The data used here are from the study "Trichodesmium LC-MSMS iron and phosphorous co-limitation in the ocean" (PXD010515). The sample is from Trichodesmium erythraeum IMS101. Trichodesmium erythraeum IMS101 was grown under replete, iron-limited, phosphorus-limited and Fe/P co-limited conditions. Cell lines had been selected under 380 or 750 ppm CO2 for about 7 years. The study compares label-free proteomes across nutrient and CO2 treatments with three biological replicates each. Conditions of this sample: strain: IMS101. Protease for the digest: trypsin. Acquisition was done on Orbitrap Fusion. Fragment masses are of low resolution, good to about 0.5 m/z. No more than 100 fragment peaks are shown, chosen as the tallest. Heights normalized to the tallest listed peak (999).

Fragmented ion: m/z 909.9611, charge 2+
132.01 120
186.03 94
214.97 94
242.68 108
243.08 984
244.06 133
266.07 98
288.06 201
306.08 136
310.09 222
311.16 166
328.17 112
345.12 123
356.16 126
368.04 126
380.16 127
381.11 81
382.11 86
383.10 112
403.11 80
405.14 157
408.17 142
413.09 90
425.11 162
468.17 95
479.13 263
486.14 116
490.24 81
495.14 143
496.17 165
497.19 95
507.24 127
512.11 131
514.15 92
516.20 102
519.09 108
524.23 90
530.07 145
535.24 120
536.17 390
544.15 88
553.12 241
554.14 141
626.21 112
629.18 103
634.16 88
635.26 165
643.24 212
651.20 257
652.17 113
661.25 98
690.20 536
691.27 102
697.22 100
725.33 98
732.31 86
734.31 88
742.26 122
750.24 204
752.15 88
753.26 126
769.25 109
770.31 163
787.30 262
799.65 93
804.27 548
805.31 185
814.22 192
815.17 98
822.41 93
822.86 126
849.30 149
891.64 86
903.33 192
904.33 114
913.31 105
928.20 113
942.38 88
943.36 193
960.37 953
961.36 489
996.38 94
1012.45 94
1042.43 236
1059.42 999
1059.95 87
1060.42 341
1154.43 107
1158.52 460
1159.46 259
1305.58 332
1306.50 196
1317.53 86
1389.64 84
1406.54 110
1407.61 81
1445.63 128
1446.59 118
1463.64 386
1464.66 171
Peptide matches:
  GGQIGTFVVGVNHQDYK, confident
Monoisotopic mass: 1817.9060 Da
Mass error: +0.9 ppm
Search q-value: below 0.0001
Protein match: Glyceraldehyde-3-phosphate dehydrogenase (Tery_4030, Q10XH6)
Species: Trichodesmium erythraeum
Observed mass: 1817.908 Da
Residues the ladder does not order: G1-Q3, Y16-K17
Fragment matches: 214.97 (a(3)), 243.08 (b(3)), 310.09 (y(2)), 328.17 (a(4)), 356.16 (b(4)), 413.09 (b(5)), 425.11 (y(3)), 486.14 (a(6)), 496.17 (b(6)-H2O), 514.15 (b(6)), 536.17 (y(4)-NH3), 553.12 (y(4)), 643.24 (b(7)-H2O), 661.25 (b(7)), 690.20 (y(5)), 691.27 (y(5) iso1), 732.31 (y(13)++ or a(8)), 742.26 (b(8)-H2O), 804.27 (y(6)), 805.31 (y(6) iso1), 903.33 (y(7)), 904.33 (y(7) iso1), 942.38 (y(8)-H2O), 943.36 (y(8)-NH3), 960.37 (y(8)), 961.36 (y(8) iso1), 1042.43 (y(9)-NH3), 1059.42 (y(9)), 1158.52 (y(10)), 1159.46 (y(10) iso1), 1305.58 (y(11)), 1306.50 (y(11) iso1), 1389.64 (y(12)-NH3), 1406.54 (y(12)), 1407.61 (y(12) iso1), 1445.63 (y(13)-H2O), 1463.64 (y(13)), 1464.66 (y(13) iso1)